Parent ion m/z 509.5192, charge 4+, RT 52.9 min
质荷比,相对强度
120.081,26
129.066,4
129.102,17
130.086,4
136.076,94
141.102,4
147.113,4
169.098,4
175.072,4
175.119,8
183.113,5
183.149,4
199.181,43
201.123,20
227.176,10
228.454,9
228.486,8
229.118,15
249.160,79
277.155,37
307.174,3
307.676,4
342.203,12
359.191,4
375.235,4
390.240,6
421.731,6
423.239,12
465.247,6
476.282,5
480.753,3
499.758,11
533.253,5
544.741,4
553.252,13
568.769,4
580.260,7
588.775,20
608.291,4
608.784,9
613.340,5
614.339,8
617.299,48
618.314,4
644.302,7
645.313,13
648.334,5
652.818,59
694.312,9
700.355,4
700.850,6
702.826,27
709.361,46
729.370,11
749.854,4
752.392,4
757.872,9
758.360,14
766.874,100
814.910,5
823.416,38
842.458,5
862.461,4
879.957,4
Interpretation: LYLIDLAGSEDNRRTGNK
How sure: high, 99%
Molecular formula: C86H143N27O30
Monoisotopic mass: 2034.0494 Da
Precursor error: -0.8 ppm
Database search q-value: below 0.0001
Precursor neutral mass: 2034.048 Da
Order not fixed by the main ion series: L1-Y2, G8-E10, N12-N17
Peak annotations:
- y14 2+, 766.874
- imm(Y), 136.076
- a2, 249.160
- y12 2+, 652.818
- y11 2+, 617.299
- y13 2+, 709.361
- int(LI-CO), 199.181
- y15 2+, 823.416
- b2, 277.155
- int(ID-CO), 201.123
- y1-H2O, 129.102
- int(ID), 229.118
- y14-NH3 2+, 758.360
- y7 2+, 423.239
- int(LID), 342.203
- int(LI), 227.176
- y14-H2O 2+, 757.872
- y11-NH3 2+, 608.784
- y12-NH3 2+, 644.302
- b3, 390.240
- y13-NH3 2+, 700.850
- y15-NH3 2+, 814.910
- y16 2+, 879.957
- int(AG), 129.066
- y1, 147.113
- y11-H2O 2+, 608.291
- y13-H2O 2+, 700.355
- y1-NH3, 130.086
- y8 2+, 480.753

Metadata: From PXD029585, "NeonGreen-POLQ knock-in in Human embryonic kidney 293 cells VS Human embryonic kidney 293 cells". Species of origin: Homo sapiens. Proteolysis was carried out with trypsin. The measurements used Orbitrap Exploris 480 as the mass spectrometer and HCD for fragmentation.